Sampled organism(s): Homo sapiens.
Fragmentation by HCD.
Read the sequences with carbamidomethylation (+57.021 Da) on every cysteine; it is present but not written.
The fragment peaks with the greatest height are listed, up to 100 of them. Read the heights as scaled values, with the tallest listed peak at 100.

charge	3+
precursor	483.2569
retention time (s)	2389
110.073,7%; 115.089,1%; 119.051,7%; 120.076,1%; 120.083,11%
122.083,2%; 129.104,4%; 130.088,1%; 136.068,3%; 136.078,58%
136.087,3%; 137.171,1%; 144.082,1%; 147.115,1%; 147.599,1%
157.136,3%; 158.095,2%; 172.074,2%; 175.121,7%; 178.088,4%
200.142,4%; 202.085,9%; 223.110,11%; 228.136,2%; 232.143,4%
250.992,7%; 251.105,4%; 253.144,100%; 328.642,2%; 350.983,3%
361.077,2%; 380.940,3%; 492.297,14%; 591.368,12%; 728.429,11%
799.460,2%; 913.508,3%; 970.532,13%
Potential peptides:
* YSNLGNAHVFLGR 99%
Elemental formula: C65H98N20O18
Monoisotopic mass: 1446.7368 Da
Error: +8.3 ppm
Cleavages seen: 9 of 12
Protein match: G-protein-signaling modulator 1 (GPSM1, Q86YR5)
Protein positions: 252-264
Stretches of unproven order: Y1-S2, N3-L4, F10-L11
Annotation: 136.08 immonium Y | 492.30 y4 | 970.53 y9 | 591.37 y5 | 223.11 a2 | 728.43 y6 | 120.08 immonium F | 202.09 SN internal | 175.12 y1 | 110.07 immonium H | 200.14 NL-CO internal | 232.14 y2 | 251.11 b2 | 913.51 y8 | 799.46 y7 | 228.14 NL internal | 172.07 GN internal | 158.10 y1-NH3